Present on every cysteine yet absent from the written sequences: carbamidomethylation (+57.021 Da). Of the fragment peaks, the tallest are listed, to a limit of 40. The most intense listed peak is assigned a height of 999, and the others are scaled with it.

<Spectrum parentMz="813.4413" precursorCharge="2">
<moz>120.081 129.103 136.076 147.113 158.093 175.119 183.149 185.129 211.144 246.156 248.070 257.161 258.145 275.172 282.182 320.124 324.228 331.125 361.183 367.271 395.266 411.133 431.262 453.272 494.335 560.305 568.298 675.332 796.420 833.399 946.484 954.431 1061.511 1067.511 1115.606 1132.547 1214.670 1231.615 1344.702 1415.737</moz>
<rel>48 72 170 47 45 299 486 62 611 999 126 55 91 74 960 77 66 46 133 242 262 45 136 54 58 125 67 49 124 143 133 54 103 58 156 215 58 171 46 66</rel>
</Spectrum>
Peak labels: 147.113 is y1 +K, 275.172 is y2 +Q, 431.262 is y4 +GV, 560.305 is y5 +E, 675.332 is y6 +D, 833.399 is y8 +GT, 946.484 is y9 +L, 1061.511 is y10 +D, 1132.547 is y11 +A, 1231.615 is y12 +V, 1344.702 is y13 +I, 1415.737 is y14 +A, 211.144 is b2 +PL, 282.182 is b3 +A, 395.266 is b4 +I, 494.335 is b5 +V, 129.103 is y1-H2O, 257.161 is y2-H2O, 258.145 is y2-NH3, 183.149 is a2, 367.271 is a4, 185.129 is int LA
Rank 1: PLAIVADLGTDEGVQK (prob. 0.99)
Mods: none
Calculated mass: 1624.8672 Da
Share of listed intensity explained: 62%
Bond coverage: 12 of 15
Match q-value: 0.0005
Precursor neutral mass: 1624.868 Da
Stretches of unproven order: P1-L2, G9-T10, G13-V14

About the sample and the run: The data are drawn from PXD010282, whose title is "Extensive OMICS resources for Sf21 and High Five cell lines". Species in the dataset: Spodoptera frugiperda and Trichoplusia ni. Experimental condition: strain: Sf21; material: cells; extract: tryptic peptides, high pH reversed-phase prefractionated; method: MaxQuant Andromeda peak list, HCD FTMS. Protease for the digest: trypsin. Processing: isotope clusters collapsed and converted to charge 1; other peaks left as measured.